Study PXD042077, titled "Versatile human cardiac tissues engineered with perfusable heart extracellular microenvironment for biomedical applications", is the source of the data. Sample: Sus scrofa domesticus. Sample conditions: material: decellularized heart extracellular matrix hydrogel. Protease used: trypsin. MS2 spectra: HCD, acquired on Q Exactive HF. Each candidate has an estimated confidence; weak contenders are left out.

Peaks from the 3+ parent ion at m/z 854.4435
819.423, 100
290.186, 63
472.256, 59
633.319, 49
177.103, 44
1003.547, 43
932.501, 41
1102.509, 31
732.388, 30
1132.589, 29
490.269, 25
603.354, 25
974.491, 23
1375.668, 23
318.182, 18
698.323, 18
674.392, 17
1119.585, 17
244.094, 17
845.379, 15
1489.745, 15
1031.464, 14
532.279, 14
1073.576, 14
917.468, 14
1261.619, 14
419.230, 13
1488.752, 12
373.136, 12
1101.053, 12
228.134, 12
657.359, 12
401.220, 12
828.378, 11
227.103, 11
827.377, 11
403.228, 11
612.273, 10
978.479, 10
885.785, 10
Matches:
  [Carbamidomethyl]-FLTALAQDGVINEEAISVTELDR [70%]
Observed mass: 2560.309 Da
Fragment ions:
819.423 y7
290.186 a2
472.256 b4-H2O
633.319 y5
177.103 a1
1003.547 y9
932.501 y8
732.388 y6
1132.589 y10
490.269 b4
603.354 b5
974.491 b9
1375.668 y12
318.182 b2
674.392 b6
244.094 int(QD)
1489.745 y13 iso1
532.279 y4
1073.576 b10
917.468 b8
1261.619 y11
419.230 b3
1488.752 y13
373.136 int(NEE)
228.134 int(IN)
401.220 b3-H2O
403.228 y3